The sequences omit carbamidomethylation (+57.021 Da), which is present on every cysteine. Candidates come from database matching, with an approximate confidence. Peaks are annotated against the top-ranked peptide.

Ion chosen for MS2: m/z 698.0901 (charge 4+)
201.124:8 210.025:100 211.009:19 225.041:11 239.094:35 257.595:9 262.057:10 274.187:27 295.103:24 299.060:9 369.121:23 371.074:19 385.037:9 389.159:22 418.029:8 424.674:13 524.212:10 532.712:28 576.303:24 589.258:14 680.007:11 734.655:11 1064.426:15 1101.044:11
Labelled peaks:
274.187  y(2) +VR
576.303  y(10)++
389.159  b(6)++
424.674  b(7)++ +A
1064.426  b(9) +TD
532.712  b(9)++
589.258  b(10)++ +L
Ranked matches:
- CHREPN(-nh3)ATDLLFSNPPPKDEVDVR (prob. 0.35)
- something unlisted (prob. 0.65)

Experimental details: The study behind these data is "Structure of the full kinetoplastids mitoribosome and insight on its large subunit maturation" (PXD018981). The study's record names Leishmania tarentolae and Trypanosoma cruzi cruzi. The protease here was trypsin. Analysis was carried out on Q Exactive.